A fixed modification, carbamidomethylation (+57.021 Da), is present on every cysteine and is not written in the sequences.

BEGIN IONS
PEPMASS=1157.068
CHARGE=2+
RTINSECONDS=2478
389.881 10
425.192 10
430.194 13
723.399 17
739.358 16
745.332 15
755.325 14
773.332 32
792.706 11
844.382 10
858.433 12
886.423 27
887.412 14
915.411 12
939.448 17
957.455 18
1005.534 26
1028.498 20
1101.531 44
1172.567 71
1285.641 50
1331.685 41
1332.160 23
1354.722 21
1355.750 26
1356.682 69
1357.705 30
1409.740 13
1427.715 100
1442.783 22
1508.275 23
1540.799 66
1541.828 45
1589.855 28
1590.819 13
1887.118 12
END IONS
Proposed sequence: GLSGDDEVIAALASQFTQAEYK (prob. 90%)
Chemical formula: C101H157N25O37; Theoretical neutral mass: 2312.1172 Da; Intensity explained: 56%; Cleavages seen: 9 of 21; Species: Myxococcus xanthus; Neutral mass: 2312.121 Da; Order taken from the database: G1-D5, D6-V8, S14-Q15, T17-K22
Peaks accounted for: b5 at 430.19, y6 at 739.36, b8-H2O at 755.33, b8 at 773.33, b9 at 886.42, b10-H2O at 939.45, b10 at 957.46, b11 at 1028.50, y9 at 1101.53, y10 at 1172.57, y11 at 1285.64, y12 at 1356.68, b15 at 1427.72, y14 at 1540.80

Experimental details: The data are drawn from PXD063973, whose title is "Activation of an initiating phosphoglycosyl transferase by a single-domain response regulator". The sample is from Myxococcus xanthus DK 1622. Experimental condition: strain: DK1622 background; material: cells. Protease used: trypsin. Fragmentation: HCD; instrument: Orbitrap Exploris 480.